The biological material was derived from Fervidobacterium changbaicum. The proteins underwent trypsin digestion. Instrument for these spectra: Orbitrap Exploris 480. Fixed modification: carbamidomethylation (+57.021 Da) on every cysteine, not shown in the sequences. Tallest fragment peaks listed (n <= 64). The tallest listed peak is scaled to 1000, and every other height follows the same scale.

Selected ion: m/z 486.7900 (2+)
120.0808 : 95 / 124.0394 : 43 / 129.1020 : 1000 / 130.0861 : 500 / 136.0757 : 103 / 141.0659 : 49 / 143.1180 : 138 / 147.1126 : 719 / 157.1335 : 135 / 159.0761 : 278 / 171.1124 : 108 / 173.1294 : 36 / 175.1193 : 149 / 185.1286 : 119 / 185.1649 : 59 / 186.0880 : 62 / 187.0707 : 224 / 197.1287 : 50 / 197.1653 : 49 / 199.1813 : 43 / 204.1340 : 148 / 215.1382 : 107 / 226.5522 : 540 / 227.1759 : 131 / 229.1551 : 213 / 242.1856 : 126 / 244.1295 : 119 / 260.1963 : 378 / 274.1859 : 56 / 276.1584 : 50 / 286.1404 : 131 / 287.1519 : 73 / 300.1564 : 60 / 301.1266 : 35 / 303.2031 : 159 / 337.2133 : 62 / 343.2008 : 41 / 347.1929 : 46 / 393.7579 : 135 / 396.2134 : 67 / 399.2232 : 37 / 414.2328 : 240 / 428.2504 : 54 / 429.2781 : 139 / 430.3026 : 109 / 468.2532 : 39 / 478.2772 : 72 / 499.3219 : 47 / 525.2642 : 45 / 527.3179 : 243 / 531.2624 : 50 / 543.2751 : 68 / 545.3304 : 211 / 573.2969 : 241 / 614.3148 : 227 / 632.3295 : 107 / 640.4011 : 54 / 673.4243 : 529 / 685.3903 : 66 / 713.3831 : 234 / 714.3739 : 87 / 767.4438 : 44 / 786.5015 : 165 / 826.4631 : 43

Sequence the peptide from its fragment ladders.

The precursor is at m/z 486.7900, its charge is 2+, and its neutral mass is 971.565 Da.

y series, C-terminal end first, starting from the mass of water plus a proton (19.018):
y1 147.1126: +128.0948 = K
y2 260.1963: +113.0837 = L/I
y4 430.3026: +170.1063 = maybe A + V, or G + L/I; order not shown
y5 545.3304: +115.0278 = D
y6 673.4243: +128.0939 = K
y7 786.5015: +113.0772 = L/I
What is left from the last y ion to MH+: 186.07 = maybe W, or A + D, or E + G; order not shown

Reading the b ions from the N-terminus, with a proton (1.007) as the start:
b? 187.0707: +186.0634 = maybe W, or A + D, or E + G; order not shown
b? 300.1564: +113.0857 = L/I
b? 428.2504: +128.0940 = K
b? 543.2751: +115.0247 = D
b? 614.3148: +71.0397 = A
b? 713.3831: +99.0683 = V
b? 826.4631: +113.0800 = L/I
Difference between MH+ less water and the last b ion: 128.10 = K

Putting the steps together: <186.0634>LKDAVLK. This is not a full sequence. Leu and Ile weigh the same, so both are written L.

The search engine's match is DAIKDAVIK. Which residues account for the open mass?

Gap 186.0634 -> DA (186.064)
Its calculated mass is 971.565 Da, and the precursor gives 971.565.

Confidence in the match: 99%
Assigned peaks:
129.1020,y1-H2O
130.0861,y1-NH3
143.1180,int(AV-CO)
147.1126,y1
157.1335,int(AI-CO)
159.0761,a2
171.1124,int(AV)
185.1286,int(AI)
187.0707,b2
242.1856,y2-H2O
244.1295,int(KD)
260.1963,y2
286.1404,int(DAV)
300.1564,b3
337.2133,y6++
393.7579,y7++
399.2232,int(DAVI)
414.2328,int(KDAV)
428.2504,b4
429.2781,y8++
430.3026,y4
478.2772,precursor-NH3++
525.2642,b5-H2O
527.3179,y5-H2O
543.2751,b5
545.3304,y5
614.3148,b6
673.4243,y6
685.3903,a7
713.3831,b7
786.5015,y7
826.4631,b8